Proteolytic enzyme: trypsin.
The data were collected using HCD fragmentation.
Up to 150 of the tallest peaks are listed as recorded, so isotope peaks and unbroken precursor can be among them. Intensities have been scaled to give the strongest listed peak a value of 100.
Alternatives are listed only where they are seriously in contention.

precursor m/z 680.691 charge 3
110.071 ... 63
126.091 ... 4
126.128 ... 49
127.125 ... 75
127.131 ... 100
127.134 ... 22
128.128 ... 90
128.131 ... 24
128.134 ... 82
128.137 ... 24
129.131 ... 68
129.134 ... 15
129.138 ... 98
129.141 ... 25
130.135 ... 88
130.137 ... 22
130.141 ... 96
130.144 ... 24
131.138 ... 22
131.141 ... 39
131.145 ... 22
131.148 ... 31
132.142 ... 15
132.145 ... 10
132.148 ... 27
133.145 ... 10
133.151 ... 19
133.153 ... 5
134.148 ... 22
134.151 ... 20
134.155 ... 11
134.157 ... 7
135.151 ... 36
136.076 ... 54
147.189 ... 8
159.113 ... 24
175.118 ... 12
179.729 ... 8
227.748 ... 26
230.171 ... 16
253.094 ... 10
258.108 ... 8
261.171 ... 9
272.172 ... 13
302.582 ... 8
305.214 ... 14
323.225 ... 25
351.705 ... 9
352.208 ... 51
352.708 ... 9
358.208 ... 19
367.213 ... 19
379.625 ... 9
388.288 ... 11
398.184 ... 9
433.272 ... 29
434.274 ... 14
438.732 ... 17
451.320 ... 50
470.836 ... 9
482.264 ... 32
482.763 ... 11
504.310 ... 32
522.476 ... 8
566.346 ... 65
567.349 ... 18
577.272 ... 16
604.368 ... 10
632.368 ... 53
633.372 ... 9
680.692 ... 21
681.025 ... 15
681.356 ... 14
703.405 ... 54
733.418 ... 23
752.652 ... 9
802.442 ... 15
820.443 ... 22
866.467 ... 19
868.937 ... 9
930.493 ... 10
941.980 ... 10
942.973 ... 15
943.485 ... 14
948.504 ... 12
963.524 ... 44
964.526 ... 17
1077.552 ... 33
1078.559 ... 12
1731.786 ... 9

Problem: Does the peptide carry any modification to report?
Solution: Yes, this peptide carries a TMTpro tag on the N-terminus and a TMTpro tag on K12.

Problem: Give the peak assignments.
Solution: {"451.320": "y1 +K(+304.21)", "566.346": "y2 +D", "703.405": "y3 +H", "352.208": "y3^2", "866.467": "y4 +Y", "963.524": "y5 +P", "482.264": "y5^2", "433.272": "b1 +(+304.21)-Q", "504.310": "b2 +A", "632.368": "b3 +Q", "733.418": "b4 +T", "820.443": "b5 +S", "948.504": "b6 +Q", "1077.552": "b7 +E", "802.442": "b5-18", "930.493": "b6-18", "604.368": "a3", "680.692": "precursor^3", "253.094": "int. HD", "258.108": "int. QE", "398.184": "int. PYH", "110.071": "H immonium", "136.076": "Y immonium", "305.214": "intact tag", "126.128": "tag reporter", "127.125": "tag reporter", "127.131": "tag reporter", "127.134": "tag reporter", "128.128": "tag reporter", "128.131": "tag reporter", "128.134": "tag reporter", "128.137": "tag reporter", "129.131": "tag reporter", "129.134": "tag reporter", "129.138": "tag reporter", "129.141": "tag reporter", "130.135": "tag reporter", "130.137": "tag reporter", "130.141": "tag reporter", "130.144": "tag reporter", "131.138": "tag reporter", "131.141": "tag reporter", "131.145": "tag reporter", "131.148": "tag reporter", "132.142": "tag reporter", "132.145": "tag reporter", "132.148": "tag reporter", "133.145": "tag reporter", "133.151": "tag reporter", "133.153": "tag reporter", "134.148": "tag reporter", "134.151": "tag reporter", "134.155": "tag reporter", "134.157": "tag reporter", "135.151": "tag reporter", "352.708": "y3^2 isotope", "434.274": "b1 isotope", "482.763": "y5^2 isotope", "567.349": "y2 isotope", "633.372": "b3 isotope", "681.025": "precursor^3 isotope", "681.356": "precursor^3 2nd isotope", "964.526": "y5 isotope", "1078.559": "b7 isotope"}

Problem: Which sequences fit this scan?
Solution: (+304.21)-QAQTSQEPYHDK(+304.21)
Reliability: very high, 99%
Alternative assignments: none in contention

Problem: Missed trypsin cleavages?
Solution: The peptide contains none.